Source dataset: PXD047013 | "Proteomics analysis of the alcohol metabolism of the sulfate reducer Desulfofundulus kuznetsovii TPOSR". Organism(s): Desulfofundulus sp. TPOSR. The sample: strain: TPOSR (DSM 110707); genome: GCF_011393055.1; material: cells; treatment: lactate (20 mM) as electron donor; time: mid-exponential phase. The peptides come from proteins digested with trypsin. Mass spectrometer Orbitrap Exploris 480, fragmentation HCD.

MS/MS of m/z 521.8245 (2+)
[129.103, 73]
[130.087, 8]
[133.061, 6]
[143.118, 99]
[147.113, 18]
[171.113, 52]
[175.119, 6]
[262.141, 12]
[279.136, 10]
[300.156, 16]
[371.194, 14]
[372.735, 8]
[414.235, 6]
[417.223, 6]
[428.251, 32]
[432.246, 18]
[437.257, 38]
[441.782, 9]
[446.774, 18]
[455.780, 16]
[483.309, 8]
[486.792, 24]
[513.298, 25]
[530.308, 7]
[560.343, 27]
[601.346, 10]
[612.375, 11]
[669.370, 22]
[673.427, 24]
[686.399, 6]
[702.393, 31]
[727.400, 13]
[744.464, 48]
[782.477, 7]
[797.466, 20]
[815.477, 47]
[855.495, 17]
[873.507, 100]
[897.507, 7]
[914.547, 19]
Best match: KVITAIGGQR (very strong, 99%)
Chemical formula: C45H83N15O13
Calculated mass: 1041.6295 Da
Error: +4.8 ppm
Backbone bonds with an ion: 7 of 9
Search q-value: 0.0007
Ions assigned: 175.119 y1, 417.223 y4, 530.308 y5, 601.346 y6, 702.393 y7, 797.466 y8-H2O, 815.477 y8, 914.547 y9